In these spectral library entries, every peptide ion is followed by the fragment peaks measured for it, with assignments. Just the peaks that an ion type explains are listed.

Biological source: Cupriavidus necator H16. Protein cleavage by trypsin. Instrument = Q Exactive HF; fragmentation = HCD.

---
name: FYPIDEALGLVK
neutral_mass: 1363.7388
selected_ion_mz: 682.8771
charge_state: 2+
mz_values: [102.0554, 120.0811, 129.1025, 130.0864, 136.0759, 147.1129, 183.1494, 211.1444, 242.1502, 246.1814, 283.1443, 311.1391, 316.1140, 326.1712, 359.2657, 408.1920, 416.2869, 429.1997, 455.2127, 518.8069, 526.2505, 527.8113, 529.3707, 600.4084, 609.3457, 639.3340, 729.4510, 844.4780, 957.5617, 1054.6150]
intensity_values: [5, 82, 10, 8, 81, 18, 80, 30, 2, 9, 100, 17, 4, 15, 3, 2, 16, 3, 7, 3, 9, 92, 11, 14, 7, 5, 15, 90, 34, 77]
ann: ["imm(E)", "imm(F)", "y1-H2O", "y1-NH3", "imm(Y)", "y1", "internal-PI-CO", "internal-PI", "internal-ALG", "y2", "a2", "b2", "internal-DEA", "internal-PID", "y3", "b3", "y4", "internal-IDEA", "internal-PIDE", "y10-H2O^2", "internal-PIDEA", "y10^2", "y5", "y6", "y11^2", "internal-PIDEAL", "y7", "y8", "y9", "y10"]
Assignment confidence: 0.99

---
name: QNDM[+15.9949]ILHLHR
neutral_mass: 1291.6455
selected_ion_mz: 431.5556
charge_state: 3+
mz_values: [101.0715, 110.0717, 175.1191, 226.0825, 281.6644, 312.1784, 338.2068, 341.1082, 394.7493, 425.2621, 425.5526, 468.2658, 487.1609, 493.7809, 525.7798, 562.3216, 675.4061, 713.3287]
intensity_values: [33, 100, 83, 12, 64, 40, 49, 9, 12, 70, 33, 13, 11, 13, 9, 71, 40, 11]
ann: ["a1", "imm(H)", "y1", "b2-NH3", "y4^2", "y2", "y5^2", "b3-NH3", "y6^2", "y3", "p-H2O^3", "y7^2", "b4-H2O", "y8-CH4SO^2", "y8^2", "y4", "y5", "b6-H2O"]
Assignment confidence: 0.99

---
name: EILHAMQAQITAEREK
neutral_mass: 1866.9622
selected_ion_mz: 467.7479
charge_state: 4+
mz_values: [129.1024, 130.0865, 147.1129, 200.1032, 215.1393, 251.1505, 316.6713, 367.1958, 423.7374, 432.2554, 475.2663, 478.7621, 479.2550, 487.7679, 523.2861, 546.3037, 561.3000, 578.3090, 578.8014, 632.3364, 677.3440, 688.3558, 733.3839, 805.4027, 846.4683, 876.4399]
intensity_values: [19, 11, 11, 30, 26, 10, 8, 39, 28, 8, 49, 20, 42, 6, 23, 95, 20, 8, 21, 54, 45, 8, 100, 25, 39, 9]
ann: ["y1-H2O", "y1-NH3", "y1", "internal-QA", "a2", "internal-LH", "y5^2", "y6^2", "y7^2", "y3", "b4-H2O", "y8-H2O^2", "y8-NH3^2", "y8^2", "y9^2", "b5-H2O", "y4", "y10-H2O^2", "y10-NH3^2", "y5", "b6-H2O", "y12^2", "y6", "b7-H2O", "y7", "b8-H2O"]
Assignment confidence: 0.99